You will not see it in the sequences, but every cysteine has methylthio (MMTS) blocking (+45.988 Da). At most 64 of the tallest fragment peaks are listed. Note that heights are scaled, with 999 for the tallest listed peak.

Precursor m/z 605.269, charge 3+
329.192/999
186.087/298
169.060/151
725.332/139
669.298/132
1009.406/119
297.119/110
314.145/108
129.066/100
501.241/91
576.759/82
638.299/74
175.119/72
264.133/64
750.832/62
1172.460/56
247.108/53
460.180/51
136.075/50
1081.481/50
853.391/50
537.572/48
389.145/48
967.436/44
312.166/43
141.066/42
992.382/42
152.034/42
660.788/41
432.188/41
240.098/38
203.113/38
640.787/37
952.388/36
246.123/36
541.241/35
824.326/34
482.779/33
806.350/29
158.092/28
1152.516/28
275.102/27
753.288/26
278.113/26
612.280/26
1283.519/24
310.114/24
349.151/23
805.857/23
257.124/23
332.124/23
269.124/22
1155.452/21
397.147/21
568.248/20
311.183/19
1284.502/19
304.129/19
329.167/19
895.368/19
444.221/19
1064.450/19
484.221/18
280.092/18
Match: GQQYGGAANNQSHGDPGR, probability 99%
Monoisotopic mass: 1812.7888 Da | Bond coverage: 15 of 17 | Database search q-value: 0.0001 | Protein match: COP1-interacting protein 7 (AXG93_3544s1010, A0A176VPS5) | Position in protein: 580-597
Explained peaks: 129.066 [internal GA], 136.075 [imm(Y)], 158.092 [a2], 169.060 [b2-NH3], 175.119 [y1], 186.087 [b2], 257.124 [internal QQ], 278.113 [internal YGG], 297.119 [b3-NH3], 310.114 [internal HGD], 311.183 [y3-H2O], 312.166 [y3-NH3], 314.145 [b3], 329.192 [y3], 349.151 [internal QYG], 397.147 [internal SHGD], 444.221 [y4], 460.180 [b4-NH3], 484.221 [y9++], 501.241 [y5], 541.241 [y10++], 568.248 [y11-NH3++], 576.759 [y11++], 612.280 [y12++], 638.299 [y6], 640.787 [y13++], 660.788 [y14-NH3++], 669.298 [y14++], 725.332 [y7], 750.832 [y15++], 805.857 [y16-H2O++], 806.350 [y16-NH3++], 853.391 [y8], 967.436 [y9], 1064.450 [y10-NH3], 1081.481 [y10], 1152.516 [y11]

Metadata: This one is from Marchantia polymorpha. The proteins were cleaved with trypsin. MS2 spectra: HCD, acquired on Orbitrap Exploris 480.